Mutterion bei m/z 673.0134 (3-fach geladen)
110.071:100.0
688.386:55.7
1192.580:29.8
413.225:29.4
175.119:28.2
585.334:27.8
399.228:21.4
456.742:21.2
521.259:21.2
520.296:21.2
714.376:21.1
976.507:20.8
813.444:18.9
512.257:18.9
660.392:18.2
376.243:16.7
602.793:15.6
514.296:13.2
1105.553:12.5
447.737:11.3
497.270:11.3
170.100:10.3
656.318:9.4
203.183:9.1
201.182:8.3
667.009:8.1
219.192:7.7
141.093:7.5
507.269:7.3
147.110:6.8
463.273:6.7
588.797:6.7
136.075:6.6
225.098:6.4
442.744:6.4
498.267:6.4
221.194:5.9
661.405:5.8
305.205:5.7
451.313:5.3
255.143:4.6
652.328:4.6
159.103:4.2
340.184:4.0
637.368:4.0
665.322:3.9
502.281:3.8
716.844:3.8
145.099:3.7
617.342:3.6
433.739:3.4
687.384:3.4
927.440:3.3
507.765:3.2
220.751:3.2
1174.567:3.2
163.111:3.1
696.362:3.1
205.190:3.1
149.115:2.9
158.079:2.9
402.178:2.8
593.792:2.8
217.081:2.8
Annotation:
imm H	110.071
b5+	688.386
y10+	1192.580
b6++	413.225
y1+	175.119
y5+	585.334
y3-H2O+	399.228
b7++	456.742
b8++	521.259
b3+	520.296
y6+	714.376
y8+	976.507
y7+	813.444
b8-H2O++	512.257
a5+	660.392
b1+	376.243
b9++	602.793
y4+	514.296
y9+	1105.553
b7-H2O++	447.737
y4-NH3+	497.270
y11-H2O++	656.318
parent-H2O+++	667.009
b2+	463.273
imm Y	136.075
HS internal	225.098
b10++	652.328
PLE internal	340.184
y11++	665.322
b3-H2O+	502.281
b11++	716.844
b4+	617.342
y10-H2O+	1174.567
y6-H2O+	696.362
b9-H2O++	593.792
SE internal	217.081
What it could be:
1) [iTRAQ8plex]-ASGPAHSEYVEAPLER [99%]
Modified residues: an iTRAQ 8-plex tag on the N-terminus
Theoretical neutral mass: 2016.0219 Da
Explained intensity: 81%
From protein: Alpha glucosidase (C7M84_014136, A0A423SUA5)
Position in protein: 762-777
Protein's organism: Penaeus vannamei
Neutral mass: 2016.018 Da
Order not shown by the fragments: P13-E15

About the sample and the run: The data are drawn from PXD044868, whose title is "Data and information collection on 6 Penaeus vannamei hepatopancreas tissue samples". Sampled organism(s): Penaeus vannamei. Conditions of this sample: material: hepatopancreas; treatment: white spot syndrome virus infection; time: 12 h post infection. Protein cleavage by trypsin. Acquisition was done on Q Exactive HF.